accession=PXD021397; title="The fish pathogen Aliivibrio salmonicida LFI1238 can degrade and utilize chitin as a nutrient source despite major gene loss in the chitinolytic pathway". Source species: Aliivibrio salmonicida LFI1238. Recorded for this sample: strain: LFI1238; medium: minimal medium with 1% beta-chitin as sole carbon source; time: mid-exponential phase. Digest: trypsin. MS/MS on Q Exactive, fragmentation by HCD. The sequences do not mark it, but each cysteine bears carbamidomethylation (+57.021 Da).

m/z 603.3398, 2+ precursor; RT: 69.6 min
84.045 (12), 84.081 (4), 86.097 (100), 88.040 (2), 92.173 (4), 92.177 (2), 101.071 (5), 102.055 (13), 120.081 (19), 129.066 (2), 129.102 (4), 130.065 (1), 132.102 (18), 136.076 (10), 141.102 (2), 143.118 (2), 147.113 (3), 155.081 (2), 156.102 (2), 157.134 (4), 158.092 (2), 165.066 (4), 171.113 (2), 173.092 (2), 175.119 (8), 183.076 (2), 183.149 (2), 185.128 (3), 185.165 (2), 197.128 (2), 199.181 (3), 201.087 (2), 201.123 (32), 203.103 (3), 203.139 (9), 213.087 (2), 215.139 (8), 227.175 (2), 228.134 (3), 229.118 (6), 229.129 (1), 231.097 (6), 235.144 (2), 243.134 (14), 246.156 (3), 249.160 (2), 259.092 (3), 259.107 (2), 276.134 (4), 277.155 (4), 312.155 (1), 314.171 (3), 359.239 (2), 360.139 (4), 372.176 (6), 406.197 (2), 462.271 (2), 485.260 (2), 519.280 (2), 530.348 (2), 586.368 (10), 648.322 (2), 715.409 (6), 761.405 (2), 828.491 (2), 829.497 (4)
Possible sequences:
- LEELYLIEAL 99%
Elemental formula: C57H92N10O18
Calculated monoisotopic mass: 1204.6591 Da
Backbone bonds with an ion: 7 of 9
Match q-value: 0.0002
Source protein: Chloramphenicol acetyltransferase (VSAL_II0206, B6EQI7)
Species: Aliivibrio salmonicida
Neutral mass: 1204.665 Da
Order not shown by the fragments: L1-E2, I7-E8
Peak identities:
  132.102 y1
  203.139 y2
  243.134 b2
  372.176 b3
  485.260 b4
  648.322 b5
  761.405 b6
  185.128 y2-H2O
  314.171 y3-H2O
  215.139 a2
  173.092 internal-EA-CO
  183.076 internal-EA-H2O
  199.181 internal-LI-CO
  201.087 internal-EA
  227.175 internal-LI
  231.097 internal-EE-CO
  249.160 internal-LY-CO
  259.092 internal-EE
  277.155 internal-LY
  406.197 internal-ELY
  519.280 internal-ELYL
  84.045 immonium E-H2O
  86.097 immonium L/I
  102.055 immonium E
  136.076 immonium Y
Probable co-eluting peptide: DITEEFQILEGGLLAR [z=3] - y1 175.119, b2 229.118, y2 246.156, y3 359.239, y6 586.368, y7 715.409, y8 828.491